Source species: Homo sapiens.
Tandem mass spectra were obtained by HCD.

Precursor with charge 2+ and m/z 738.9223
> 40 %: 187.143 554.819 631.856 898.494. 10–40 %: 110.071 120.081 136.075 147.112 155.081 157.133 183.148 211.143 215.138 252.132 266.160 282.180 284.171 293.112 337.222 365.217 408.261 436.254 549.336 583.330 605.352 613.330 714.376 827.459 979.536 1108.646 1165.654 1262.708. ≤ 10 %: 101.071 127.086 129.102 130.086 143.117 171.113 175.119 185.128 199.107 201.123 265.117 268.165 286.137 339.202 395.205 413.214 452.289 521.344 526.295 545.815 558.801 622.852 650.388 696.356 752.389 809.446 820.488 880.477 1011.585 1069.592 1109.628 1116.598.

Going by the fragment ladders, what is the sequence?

The precursor has m/z 738.9223 and charge 2+, which gives a neutral mass of 1475.830 Da.

We read the y series from the C-terminus, starting from water plus a proton (19.018):
y1 147.112: +128.094 = K
y2 284.171: +137.059 = H
y3 413.214: +129.043 = E
y4 526.295: +113.081 = L/I
y5 613.330: +87.035 = S
y6 714.376: +101.046 = T
y7 827.459: +113.083 = L/I
y8 898.494: +71.035 = A
y9 1011.585: +113.091 = L/I
y11 1165.654: +154.069 = perhaps G + P (order unknown)
y12 1262.708: +97.054 = P
Going from the last y ion to the whole peptide (MH+): 214.13 = perhaps L/I + T (order unknown)

b series | from N-terminus | start H+ (1.007):
b2 215.138: +214.131 = perhaps L/I + T (order unknown)
b? 650.388: +435.250 = a stretch that the mass alone does not identify

That gives <214.131>P<154.069>LALTSLEHK; these steps do not settle the rest. L stands for leucine or isoleucine, which have the same mass.

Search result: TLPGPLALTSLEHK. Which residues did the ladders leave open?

- TL: calculated 214.132, observed 214.131
- GP: calculated 154.074, observed 154.069
Total: 1475.835 Da calculated, 1475.830 Da from the precursor.

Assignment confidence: 99%
Explained peaks: 110.071 immonium H; 127.086 int. PG-28; 129.102 y1-18; 130.086 y1-17; 147.112 y1; 155.081 int. PG; 157.133 int. LA-28; 183.148 int. LP-28; 185.128 int. LA; 187.143 a2; 201.123 int. SL; 211.143 int. LP; 215.138 b2; 252.132 int. PGP; 266.160 y2-18; 268.165 int. LPG; 282.180 int. PLA; 284.171 y2; 339.202 int. GPLA; 365.217 int. LPGP; 395.205 y3-18; 413.214 y3; 436.254 int. PGPLA; 526.295 y4; 545.815 y10-18^2; 549.336 int. PGPLAL; 554.819 y10^2; 583.330 y11^2; 613.330 y5; 622.852 y12-18^2; 631.856 y12^2; 650.388 b7; 714.376 y6; 809.446 y7-18; 827.459 y7; 880.477 y8-18; 898.494 y8; 1011.585 y9; 1165.654 y11; 1262.708 y12